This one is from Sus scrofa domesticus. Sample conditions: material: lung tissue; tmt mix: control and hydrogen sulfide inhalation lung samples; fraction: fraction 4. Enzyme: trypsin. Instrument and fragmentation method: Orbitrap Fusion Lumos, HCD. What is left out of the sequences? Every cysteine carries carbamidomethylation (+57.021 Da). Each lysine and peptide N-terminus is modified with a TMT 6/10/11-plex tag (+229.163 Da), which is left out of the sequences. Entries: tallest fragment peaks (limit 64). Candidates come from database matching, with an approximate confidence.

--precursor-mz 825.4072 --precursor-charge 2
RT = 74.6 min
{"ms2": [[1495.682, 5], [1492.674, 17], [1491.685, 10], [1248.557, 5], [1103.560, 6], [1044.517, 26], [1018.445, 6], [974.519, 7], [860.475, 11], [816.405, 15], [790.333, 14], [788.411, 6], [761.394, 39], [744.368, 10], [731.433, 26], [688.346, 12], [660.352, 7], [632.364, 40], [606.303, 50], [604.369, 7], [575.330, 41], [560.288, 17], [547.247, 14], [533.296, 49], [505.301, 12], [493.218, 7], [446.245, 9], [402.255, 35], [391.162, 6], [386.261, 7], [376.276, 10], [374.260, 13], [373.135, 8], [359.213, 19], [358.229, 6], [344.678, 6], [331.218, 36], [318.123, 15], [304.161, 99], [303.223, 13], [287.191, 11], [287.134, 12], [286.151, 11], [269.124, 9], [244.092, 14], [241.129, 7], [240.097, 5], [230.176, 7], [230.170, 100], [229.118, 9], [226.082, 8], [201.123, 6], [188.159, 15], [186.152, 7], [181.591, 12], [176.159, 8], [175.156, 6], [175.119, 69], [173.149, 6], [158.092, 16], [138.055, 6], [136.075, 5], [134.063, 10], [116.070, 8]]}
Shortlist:
1. ESNQQLDLSACR (0.99)
Chemical formula: C63[13C]4H113N20[15N]O25S
Mass error: -2.6 ppm
Cleavages seen: 8 of 11
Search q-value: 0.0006
Protein match: Coiled-coil domain-containing protein 88B (CCDC88B, A0A0B8RZP8)
Position in protein: 1203-1214
Organism: Sus scrofa
Residues the ladder does not order: L6-D7, S9-C11
Explained peaks:
y1: 175.119
y4: 493.218
y5: 606.303
b1: 359.213
b2: 446.245
b3: 560.288
b4: 688.346
b5: 816.405
b7: 1044.517
y1-NH3: 158.092
y2-NH3: 318.123
a1: 331.218
a4: 660.352
a5: 788.411
intact tag: 230.170